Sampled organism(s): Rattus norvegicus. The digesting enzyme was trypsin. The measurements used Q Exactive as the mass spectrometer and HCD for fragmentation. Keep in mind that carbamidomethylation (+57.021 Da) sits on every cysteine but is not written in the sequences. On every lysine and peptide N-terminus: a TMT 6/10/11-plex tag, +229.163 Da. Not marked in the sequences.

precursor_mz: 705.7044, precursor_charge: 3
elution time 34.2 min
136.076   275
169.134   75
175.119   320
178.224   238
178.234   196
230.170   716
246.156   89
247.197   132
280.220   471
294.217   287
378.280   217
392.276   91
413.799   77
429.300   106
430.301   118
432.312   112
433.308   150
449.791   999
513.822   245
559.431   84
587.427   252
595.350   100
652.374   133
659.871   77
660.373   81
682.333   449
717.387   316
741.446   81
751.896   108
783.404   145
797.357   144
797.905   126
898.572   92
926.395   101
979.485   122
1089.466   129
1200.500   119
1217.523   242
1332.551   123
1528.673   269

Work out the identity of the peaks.
- y1 +R, 175.119
- y2 +A, 246.156
- y5 +CYL, 682.333
- y6 +D, 797.357
- y7 +E, 926.395
- y8 +Y, 1089.466
- y9 +Q, 1217.523
- y10 +D, 1332.551
- y12 +PV, 1528.673
- b1 +K, 587.427
- b1²⁺, 294.217
- b3²⁺ +PV, 392.276
- b4 +D, 898.572
- b4²⁺, 449.791
- b5²⁺ +Q, 513.822
- b6²⁺ +Y, 595.350
- b7²⁺ +E, 659.871
- b8²⁺ +D, 717.387
- y9-NH3, 1200.500
- a1, 559.431
- Imm-Y, 136.076
- intact tag, 230.170
- b7²⁺ M+1, 660.373

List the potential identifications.
KPVDQYEDCYLAR 99%

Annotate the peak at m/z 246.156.
That's y2 at m/z 246.156, in other words the last 2 residues (AR), charge 1+.

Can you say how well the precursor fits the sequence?
We calculate m/z 705.7030, so the error is +2.0 ppm.

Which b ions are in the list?
b1, b3, b4, b5, b6, b7 and b8.

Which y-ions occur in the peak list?
y1, y2, y5, y6, y7, y8, y9, y10 and y12.